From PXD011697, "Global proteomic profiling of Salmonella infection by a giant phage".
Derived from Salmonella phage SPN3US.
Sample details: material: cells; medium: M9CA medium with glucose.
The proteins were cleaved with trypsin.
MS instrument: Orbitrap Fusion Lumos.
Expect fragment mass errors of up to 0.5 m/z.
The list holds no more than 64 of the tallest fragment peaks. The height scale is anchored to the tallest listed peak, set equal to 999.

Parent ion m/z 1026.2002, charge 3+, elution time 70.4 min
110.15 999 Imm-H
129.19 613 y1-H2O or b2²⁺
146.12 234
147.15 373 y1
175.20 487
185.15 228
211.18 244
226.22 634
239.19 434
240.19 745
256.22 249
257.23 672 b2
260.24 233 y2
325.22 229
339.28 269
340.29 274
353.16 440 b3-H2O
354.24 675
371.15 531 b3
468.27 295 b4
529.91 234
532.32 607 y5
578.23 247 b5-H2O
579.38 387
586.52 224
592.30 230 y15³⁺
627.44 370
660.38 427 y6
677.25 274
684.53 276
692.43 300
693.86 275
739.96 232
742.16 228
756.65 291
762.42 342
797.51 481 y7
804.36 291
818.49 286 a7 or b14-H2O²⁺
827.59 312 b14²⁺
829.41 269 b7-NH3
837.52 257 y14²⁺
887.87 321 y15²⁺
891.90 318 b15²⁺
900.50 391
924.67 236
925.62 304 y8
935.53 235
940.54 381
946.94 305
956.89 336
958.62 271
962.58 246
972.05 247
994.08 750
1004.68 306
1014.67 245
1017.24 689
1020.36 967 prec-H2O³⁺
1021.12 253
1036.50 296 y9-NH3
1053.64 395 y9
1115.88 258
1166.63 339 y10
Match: QQNPQLHETLLTHLEQLQQHQGNTIK
ID confidence: 99%
Mods: none
Mass error: -2.0 ppm
Share of listed intensity explained: 43%
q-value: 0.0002
Residues whose order the peaks leave open: Q5-L11, H13-L14, G22-T24